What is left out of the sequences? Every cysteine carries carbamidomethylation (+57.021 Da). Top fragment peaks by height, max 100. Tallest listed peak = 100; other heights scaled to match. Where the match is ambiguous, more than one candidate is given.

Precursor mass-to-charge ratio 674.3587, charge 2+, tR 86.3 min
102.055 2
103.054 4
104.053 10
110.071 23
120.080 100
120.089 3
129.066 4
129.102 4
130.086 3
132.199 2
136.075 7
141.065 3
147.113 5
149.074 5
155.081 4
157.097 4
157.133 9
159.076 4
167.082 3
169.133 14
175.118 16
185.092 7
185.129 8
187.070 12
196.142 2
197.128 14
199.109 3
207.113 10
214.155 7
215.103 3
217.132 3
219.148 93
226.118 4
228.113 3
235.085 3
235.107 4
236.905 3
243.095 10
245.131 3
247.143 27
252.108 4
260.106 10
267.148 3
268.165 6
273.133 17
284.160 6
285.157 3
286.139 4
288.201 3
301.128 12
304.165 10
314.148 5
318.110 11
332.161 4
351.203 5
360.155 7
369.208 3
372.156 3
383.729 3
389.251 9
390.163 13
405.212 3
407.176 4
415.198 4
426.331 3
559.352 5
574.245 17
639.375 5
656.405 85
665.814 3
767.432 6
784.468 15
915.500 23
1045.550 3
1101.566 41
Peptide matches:
- FVGEMQPGITLR, very strong
Mods: none
Backbone bonds with an ion: 9 of 11
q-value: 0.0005
Observed mass: 1346.703 Da
Residues whose order the peaks leave open: F1-V2, G8-I9
Marked peaks:
m/z 102.055: E immonium
m/z 104.053: M immonium
m/z 120.080: F immonium
m/z 129.102: int. VG-CO
m/z 155.081: int. PG
m/z 157.097: int. VG
m/z 159.076: int. GE-CO
m/z 175.118: y1
m/z 187.070: int. GE
m/z 219.148: a2
m/z 226.118: int. QP
m/z 247.143: b2
m/z 260.106: int. MQ
m/z 268.165: int. PGI
m/z 286.139: int. VGE
m/z 288.201: y2
m/z 304.165: b3
m/z 318.110: int. GEM
m/z 369.208: int. PGIT
m/z 383.729: y7-H2O++
m/z 389.251: y3
m/z 415.198: b4-H2O
m/z 559.352: y5
m/z 639.375: y6-NH3
m/z 656.405: y6
m/z 767.432: y7-NH3
m/z 784.468: y7
m/z 915.500: y8
m/z 1101.566: y10

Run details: Digestion protease: trypsin. Setup: Q Exactive, HCD.